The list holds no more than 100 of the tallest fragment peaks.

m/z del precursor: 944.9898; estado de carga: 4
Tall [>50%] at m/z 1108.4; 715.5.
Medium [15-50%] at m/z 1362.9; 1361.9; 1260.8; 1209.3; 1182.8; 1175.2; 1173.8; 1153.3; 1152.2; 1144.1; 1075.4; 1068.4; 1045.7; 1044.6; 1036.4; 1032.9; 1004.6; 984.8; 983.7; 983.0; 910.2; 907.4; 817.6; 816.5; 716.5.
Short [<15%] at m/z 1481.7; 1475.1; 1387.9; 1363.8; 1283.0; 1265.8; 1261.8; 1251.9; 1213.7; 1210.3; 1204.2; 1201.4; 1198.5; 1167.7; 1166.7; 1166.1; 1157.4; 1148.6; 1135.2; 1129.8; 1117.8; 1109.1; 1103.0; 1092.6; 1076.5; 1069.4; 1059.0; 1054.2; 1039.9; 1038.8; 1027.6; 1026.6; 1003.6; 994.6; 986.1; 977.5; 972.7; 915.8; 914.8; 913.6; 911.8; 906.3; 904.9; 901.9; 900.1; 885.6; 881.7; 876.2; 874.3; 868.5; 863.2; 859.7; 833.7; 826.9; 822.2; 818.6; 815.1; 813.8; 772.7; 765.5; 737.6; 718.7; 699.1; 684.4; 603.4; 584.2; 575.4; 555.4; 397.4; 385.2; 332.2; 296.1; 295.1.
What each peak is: none made
Proposed sequence: unknown
Observed mass: 3775.930 Da

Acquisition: Species of origin: Ovis aries. Sample conditions: strain: Ile-de-France; material: granulosa cells from preovulatory follicles; fraction: gel band 1. The proteins were cleaved with trypsin. The instrument in this experiment was LTQ Orbitrap Velos. The fragment scans are low resolution (about ±0.5 m/z).